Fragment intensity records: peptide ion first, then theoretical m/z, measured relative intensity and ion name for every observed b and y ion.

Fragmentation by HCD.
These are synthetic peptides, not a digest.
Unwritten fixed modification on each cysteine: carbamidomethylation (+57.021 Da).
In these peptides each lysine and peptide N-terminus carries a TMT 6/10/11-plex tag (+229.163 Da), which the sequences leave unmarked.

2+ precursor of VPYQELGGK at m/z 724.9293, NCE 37
329.24 100 b(1)
376.28 12 y(1)
426.29 3 b(2)
433.30 17 y(2)
490.32 51 y(3)
560.81 4 y(8)++
589.35 4 b(3)
603.40 29 y(4)
717.41 4 b(4)
732.45 18 y(5)
846.46 6 b(5)
860.50 10 y(6)
959.54 2 b(6)
1016.56 1 b(7)
1023.57 6 y(7)
1120.62 52 y(8)

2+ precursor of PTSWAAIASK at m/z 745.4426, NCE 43
327.22 5 b(1)
376.28 91 y(1)
428.27 65 b(2)
463.31 79 y(2)
515.30 100 b(3)
534.34 86 y(3)
647.43 38 y(4)
701.38 65 b(4)
718.47 39 y(5)
772.42 93 b(5)
789.50 29 y(6)
843.46 83 b(6)
956.54 24 b(7)
975.58 8 y(7)
1027.58 12 b(8)
1062.61 6 y(8)
1114.61 3 b(9)
1163.66 2 y(9)

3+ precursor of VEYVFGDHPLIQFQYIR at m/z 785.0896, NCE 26
175.12 15 y(1)
288.20 2 y(2)
329.24 4 b(1)
451.27 4 y(3)
458.28 5 b(2)
579.32 7 y(4)
588.80 100 b(8)++
589.34 69 y(9)++
621.34 6 b(3)
637.32 10 b(9)++
657.87 30 y(10)++
693.87 32 b(10)++
720.41 17 b(4)
726.39 17 y(5)
743.89 5 y(12)++
750.41 33 b(11)++
814.44 16 b(12)++
817.43 5 y(13)++
854.45 27 y(6)
867.48 7 b(5)
887.97 7 b(13)++
924.50 5 b(6)
948.49 3 y(15)++
952.00 10 b(14)++
967.54 30 y(7)
1013.02 6 y(16)++
1033.53 13 b(15)++
1039.53 66 b(7)
1080.62 13 y(8)
1090.07 7 b(16)++
1176.59 33 b(8)
1177.67 97 y(9)
1486.78 3 y(12)

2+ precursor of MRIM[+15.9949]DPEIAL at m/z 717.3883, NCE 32
132.10 8 y(1)
203.14 20 y(2)
316.22 3 y(3)
361.21 8 b(1)
446.73 100 b(5)++
517.31 1 b(2)
542.32 16 y(5)
559.78 51 b(7)++
616.32 41 b(8)++
651.84 46 b(9)++
657.35 1 y(6)
892.46 11 b(5)
1118.55 7 b(7)
1231.64 3 b(8)

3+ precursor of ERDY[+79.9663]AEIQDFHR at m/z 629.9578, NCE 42
175.12 100 y(1)
258.16 11 b(2)++
312.18 17 y(2)
315.67 44 b(3)++
351.67 2 y(5)++
359.21 8 b(1)
437.19 16 b(4)++
459.25 79 y(3)
472.71 13 b(5)++
515.31 3 b(2)
537.23 64 b(6)++
574.27 20 y(4)
593.77 15 b(7)++
657.80 12 b(8)++
702.33 29 y(5)
715.31 38 b(9)++
765.33 1 y(11)++
788.85 1 b(10)++
815.42 14 y(6)
873.37 2 b(4)
944.46 7 y(7)
1015.50 4 y(8)
1073.45 13 b(6)
1186.53 3 b(7)
1258.53 2 y(9)
1429.62 4 b(9)

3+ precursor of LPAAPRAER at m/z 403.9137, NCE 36
175.12 40 y(1)
304.16 2 y(2)
314.68 8 y(5)++
343.25 81 b(1)
350.20 4 y(6)++
375.20 14 y(3)
385.72 3 y(7)++
418.27 5 b(6)++
434.24 100 y(8)++
440.31 8 b(2)
511.34 61 b(3)
518.31 6 b(8)++
582.38 16 b(4)
628.35 4 y(5)
699.39 2 y(6)
770.43 3 y(7)
867.48 10 y(8)

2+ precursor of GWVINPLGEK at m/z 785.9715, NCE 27
287.19 13 b(1)
376.28 37 y(1)
473.27 36 b(2)
505.32 7 y(2)
562.34 29 y(3)
572.34 59 b(3)
675.42 6 y(4)
685.42 59 b(4)
772.48 100 y(5)
799.47 82 b(5)
886.52 69 y(6)
896.52 5 b(6)
999.60 48 y(7)
1009.60 15 b(7)
1066.62 4 b(8)
1098.67 27 y(8)
1195.67 23 b(9)
1284.75 9 y(9)

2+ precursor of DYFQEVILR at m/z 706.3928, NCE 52
175.12 84 y(1)
288.20 12 y(2)
345.20 100 b(1)
401.29 5 y(3)
500.36 8 y(4)
508.26 67 b(2)
629.40 1 y(5)
655.33 42 b(3)
783.39 28 b(4)
912.43 13 b(5)
1067.59 2 y(8)

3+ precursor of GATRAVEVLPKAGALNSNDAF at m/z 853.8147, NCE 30
120.08 30 imm F
166.09 40 y(1)
237.12 20 y(2)
308.19 10 b(4)++
457.77 60 b(7)++
507.30 40 b(8)++
563.84 100 b(9)++
717.38 10 y(12)++
791.00 40 b(11)++
826.52 40 b(12)++
855.03 20 b(13)++
890.55 40 b(14)++
947.09 40 b(15)++
1004.11 40 b(16)++
1047.63 10 b(17)++
1104.65 20 b(18)++
1126.68 20 b(9)
1162.16 30 b(19)++
1197.68 20 b(20)++
1433.76 20 y(12)

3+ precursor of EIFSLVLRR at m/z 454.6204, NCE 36
166.11 2 y(2)++
175.12 100 y(1)
222.66 11 y(3)++
272.19 13 y(4)++
328.73 10 y(5)++
331.22 17 y(2)
359.21 57 b(1)
372.25 8 y(6)++
444.30 42 y(3)
445.78 14 y(7)++
472.30 100 b(2)
502.32 33 y(8)++
543.37 20 y(4)
594.37 19 b(8)++
619.37 63 b(3)
656.46 7 y(5)
706.40 85 b(4)
743.49 11 y(6)
819.48 29 b(5)
890.56 8 y(7)
918.55 11 b(6)
1003.64 2 y(8)
1031.63 4 b(7)

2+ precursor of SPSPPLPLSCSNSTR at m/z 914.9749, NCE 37
175.12 37 y(1)
276.17 4 y(2)
317.20 100 b(1)
363.20 4 y(3)
414.26 4 b(2)
477.24 3 y(4)
501.29 58 b(3)
564.27 4 y(5)
664.84 53 y(12)++
724.30 5 y(6)
756.88 3 y(14)++
808.48 29 b(6)
811.34 12 y(7)
924.42 7 y(8)
1018.61 5 b(8)
1021.47 68 y(9)
1105.65 4 b(9)
1134.56 7 y(10)
1231.61 31 y(11)
1328.66 51 y(12)
1415.69 8 y(13)
1512.75 64 y(14)
1654.83 6 b(14)

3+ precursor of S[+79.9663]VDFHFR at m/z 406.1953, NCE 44
175.12 61 y(1)
230.13 55 y(3)++
303.66 2 y(4)++
322.19 100 y(2)
397.17 11 b(1)
459.25 32 y(3)
606.31 7 y(4)
611.26 4 b(3)
721.34 3 y(5)